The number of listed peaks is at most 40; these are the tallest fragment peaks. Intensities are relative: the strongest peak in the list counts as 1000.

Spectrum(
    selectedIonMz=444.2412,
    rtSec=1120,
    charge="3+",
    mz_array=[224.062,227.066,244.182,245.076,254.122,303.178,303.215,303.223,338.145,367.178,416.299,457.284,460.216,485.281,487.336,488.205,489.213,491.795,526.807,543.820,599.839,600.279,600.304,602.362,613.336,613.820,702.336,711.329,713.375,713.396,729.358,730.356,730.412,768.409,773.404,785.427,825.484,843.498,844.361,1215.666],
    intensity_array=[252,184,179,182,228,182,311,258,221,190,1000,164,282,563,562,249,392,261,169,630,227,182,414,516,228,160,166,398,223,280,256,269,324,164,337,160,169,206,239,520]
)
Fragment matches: 303.22 (y2 +KR); 416.30 (y3 +L); 487.34 (y4 +A); 602.36 (y5 +D); 730.41 (y6 +Q); 843.50 (y7 +L); 543.82 (y9(2+) +SR); 1215.67 (y10 +E); 245.08 (b2 +DE); 488.21 (b4 +SR); 729.36 (b6 +LQ); 713.40 (y6-17); 825.48 (y7-18); 491.80 (y8-17(2+)); 599.84 (y10-17(2+)); 227.07 (b2-18); 711.33 (b6-18); 460.22 (a4); 485.28 (internal SRLQ)
Proposed sequence: DESRLQDALKR (confidence 0.99)
Modified residues: none
Precursor mass error: +1.3 ppm
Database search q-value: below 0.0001
Order not fixed by the main ion series: S3-R4, K10-R11

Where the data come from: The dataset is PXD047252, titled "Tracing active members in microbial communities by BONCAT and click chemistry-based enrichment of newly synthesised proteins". Species listed for the study: Saccharomyces cerevisiae and Escherichia coli str. K-12 substr. W3110. The sample: extract: newly synthesised protein eluate (amino acid-blocked streptavidin beads). Proteins were subjected to digestion with trypsin. The instrument in this experiment was Bruker Daltonics timsTOF series.